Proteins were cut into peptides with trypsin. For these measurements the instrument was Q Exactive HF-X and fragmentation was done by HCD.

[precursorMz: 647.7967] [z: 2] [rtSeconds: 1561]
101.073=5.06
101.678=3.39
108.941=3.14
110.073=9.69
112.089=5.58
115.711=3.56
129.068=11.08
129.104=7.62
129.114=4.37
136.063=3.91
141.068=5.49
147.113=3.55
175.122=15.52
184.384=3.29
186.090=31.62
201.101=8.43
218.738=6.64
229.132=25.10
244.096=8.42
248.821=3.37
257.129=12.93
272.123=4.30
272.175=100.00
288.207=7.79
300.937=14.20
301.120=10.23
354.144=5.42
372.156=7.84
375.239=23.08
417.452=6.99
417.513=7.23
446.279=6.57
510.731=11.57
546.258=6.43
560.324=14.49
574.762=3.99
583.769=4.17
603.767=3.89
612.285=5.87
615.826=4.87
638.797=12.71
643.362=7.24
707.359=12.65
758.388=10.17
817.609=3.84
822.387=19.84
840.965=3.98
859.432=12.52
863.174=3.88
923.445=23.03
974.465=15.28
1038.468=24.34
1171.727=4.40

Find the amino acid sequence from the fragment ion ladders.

The neutral mass calculated from the precursor m/z 647.7967 and charge 2+ is 1293.579 Da.

Start at 19.018 (water plus a proton) and follow the y series from the C-terminus:
y1 175.122: +156.104 = R
y2 288.207: +113.085 = L/I
y3 375.239: +87.032 = S
y4 446.279: +71.040 = A
y5 560.324: +114.045 = N
y6 707.359: +147.035 = M(+15.99)
y7 822.387: +115.028 = D
y8 923.445: +101.058 = T
y9 1038.468: +115.023 = D
Last y -> MH+ (whole peptide): 256.12 = a mass that would fit Q + Q

b series | from N-terminus | start H+ (1.007):
b? 129.068: +128.061 = a gap, perhaps Q, or A + G
b? 186.090: +57.022 = G
b? 257.129: +71.039 = A
b? 372.156: +115.027 = D

What the steps support is {128.061}GADTDM[Oxidation]NASLR; they leave the rest open. Leu and Ile weigh the same, so both are written L.

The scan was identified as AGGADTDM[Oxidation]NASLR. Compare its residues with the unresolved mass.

AG weighs 128.059, for the gap of 128.061.
Its calculated mass is 1293.562 Da, and the precursor gives 1293.579.

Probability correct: 99%
Ion assignments: 175.122 y1, 288.207 y2, 375.239 y3, 446.279 y4, 560.324 y5, 707.359 y6, 822.387 y7, 923.445 y8, 1038.468 y9, 583.769 y11²⁺, 612.285 y12²⁺, 129.068 b2, 186.090 b3, 257.129 b4, 372.156 b5, 643.362 y6-CH4SO, 758.388 y7-CH4SO, 974.465 y9-CH4SO, 510.731 y9-H2O²⁺, 546.258 y10-H2O²⁺, 574.762 y11-H2O²⁺, 603.767 y12-NH3²⁺, 354.144 b5-H2O, 101.073 a2, 229.132 a4, 638.797 prec-H2O²⁺, 244.096 int GAD, 301.120 int GGAD, 112.089 R-NH3 immonium, 129.114 R immonium